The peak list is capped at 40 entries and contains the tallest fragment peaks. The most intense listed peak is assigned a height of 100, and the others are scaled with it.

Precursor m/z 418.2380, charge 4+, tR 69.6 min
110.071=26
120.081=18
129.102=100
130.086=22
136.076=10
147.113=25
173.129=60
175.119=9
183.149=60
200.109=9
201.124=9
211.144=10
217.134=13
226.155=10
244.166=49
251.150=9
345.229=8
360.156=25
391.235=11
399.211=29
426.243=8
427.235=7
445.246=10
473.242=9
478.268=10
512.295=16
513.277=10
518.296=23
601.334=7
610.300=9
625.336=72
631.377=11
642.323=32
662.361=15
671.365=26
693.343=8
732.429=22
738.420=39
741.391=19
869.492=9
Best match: SLKPFDLHTIGNSIK (prob. 99%)
PTMs: none; Protein: pyruvate dehydrogenase (acetyl-transferring) (KIW84_072048, A0A9D4VME0); Species: Pisum sativum; Measured neutral mass: 1668.923 Da
Fragment ions:
* 147.113 = y1+
* 518.296 = y5+
* 631.377 = y6+
* 732.429 = y7+
* 869.492 = y8+
* 671.365 = y12++
* 201.124 = b2+
* 662.361 = b12++
* 129.102 = y1-H2O+
* 130.086 = y1-NH3+
* 426.243 = y8-H2O++
* 173.129 = a2+
* 360.156 = internal-PFD
* 473.242 = internal-PFDL
* 610.300 = internal-PFDLH
* 110.071 = H immonium
* 120.081 = F immonium

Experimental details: The analysed material came from Lathyrus oleraceus. Protein digestion was performed with trypsin. These spectra were measured on Orbitrap Eclipse.